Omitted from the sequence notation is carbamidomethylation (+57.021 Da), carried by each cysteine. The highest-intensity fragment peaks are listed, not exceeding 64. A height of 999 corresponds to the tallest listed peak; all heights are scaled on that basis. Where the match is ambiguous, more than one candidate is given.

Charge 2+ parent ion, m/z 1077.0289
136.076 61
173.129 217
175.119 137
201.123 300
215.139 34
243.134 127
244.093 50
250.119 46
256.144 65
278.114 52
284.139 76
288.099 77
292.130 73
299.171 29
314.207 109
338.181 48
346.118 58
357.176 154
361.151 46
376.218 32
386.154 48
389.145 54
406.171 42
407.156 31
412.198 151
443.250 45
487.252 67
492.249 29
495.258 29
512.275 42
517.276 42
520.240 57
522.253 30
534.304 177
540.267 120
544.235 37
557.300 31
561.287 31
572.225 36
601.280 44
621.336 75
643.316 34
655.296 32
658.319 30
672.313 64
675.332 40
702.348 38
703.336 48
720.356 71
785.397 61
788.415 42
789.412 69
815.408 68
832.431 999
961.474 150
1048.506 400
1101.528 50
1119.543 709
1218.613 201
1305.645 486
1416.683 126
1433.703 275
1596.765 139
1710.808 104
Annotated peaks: 175.119 is y1; 338.181 is y2; 534.304 is y4; 621.336 is y5; 832.431 is y7; 961.474 is y8; 1048.506 is y9; 1119.543 is y10; 1218.613 is y11; 1305.645 is y12; 1433.703 is y13; 1596.765 is y14; 1710.808 is y15; 201.123 is b2; 314.207 is b3; 443.250 is b4; 720.356 is b6; 517.276 is y4-17; 815.408 is y7-17; 1101.528 is y10-18; 1416.683 is y13-17; 540.267 is b5-17; 702.348 is b6-18; 703.336 is b6-17; 173.129 is a2; 215.139 is int(LE-28); 243.134 is int(LE); 244.093 is int(EN); 250.119 is int(NY-28); 278.114 is int(NY); 292.130 is int(YQ); 357.176 is int(LEN); 389.145 is int(ENY-18); 406.171 is int(NYQ); 407.156 is int(ENY); 495.258 is int(PNSPV); 520.240 is int(LENY); 658.319 is int(PNSPVY); 136.076 is Y immonium
Top candidate: TVLENYQSVASEPNSPVYR (prob. 0.99)
Intensity explained: 82% | Cleavages seen: 15 of 18

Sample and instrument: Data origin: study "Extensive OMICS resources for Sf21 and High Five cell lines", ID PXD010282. Species in the dataset: Spodoptera frugiperda and Trichoplusia ni. Sample details: strain: Sf21; material: cells; extract: tryptic peptides, high pH reversed-phase prefractionated; method: MaxQuant Andromeda peak list, HCD FTMS. Protease for the digest: trypsin. Processing: isotope clusters collapsed and converted to charge 1; other peaks left as measured.